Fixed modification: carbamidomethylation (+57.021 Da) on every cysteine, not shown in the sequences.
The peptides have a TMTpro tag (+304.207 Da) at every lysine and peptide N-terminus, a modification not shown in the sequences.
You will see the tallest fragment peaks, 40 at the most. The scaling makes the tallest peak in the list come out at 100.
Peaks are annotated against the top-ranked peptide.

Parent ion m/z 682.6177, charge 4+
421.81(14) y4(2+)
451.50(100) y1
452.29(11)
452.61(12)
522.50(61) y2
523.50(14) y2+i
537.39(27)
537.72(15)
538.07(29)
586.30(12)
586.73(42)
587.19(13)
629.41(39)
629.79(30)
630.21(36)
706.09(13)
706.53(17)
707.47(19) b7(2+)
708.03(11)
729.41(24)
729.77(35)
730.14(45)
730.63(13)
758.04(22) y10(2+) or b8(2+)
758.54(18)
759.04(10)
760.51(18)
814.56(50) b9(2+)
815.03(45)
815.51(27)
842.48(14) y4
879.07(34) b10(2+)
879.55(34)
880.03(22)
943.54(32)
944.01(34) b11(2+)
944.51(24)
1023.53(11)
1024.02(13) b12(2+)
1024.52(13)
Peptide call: LAKEYEATLEECCAK
Probability: 0.99
Mods: only the fixed ones; Chemical formula: C100[13C]21H198N22[15N]6O37S2; Precursor mass error: -0.9 ppm; Matched intensity: 36%; Bonds covered: 7 of 14; Neutral mass: 2726.442 Da

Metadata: The sample comes from Homo sapiens. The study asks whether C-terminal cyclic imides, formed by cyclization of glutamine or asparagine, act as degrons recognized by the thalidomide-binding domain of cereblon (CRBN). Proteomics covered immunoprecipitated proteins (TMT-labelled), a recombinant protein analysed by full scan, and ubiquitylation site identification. Cleaved with trypsin. For these spectra the fragmentation method was CID. MS2 resolution: low (0.5 m/z tolerance).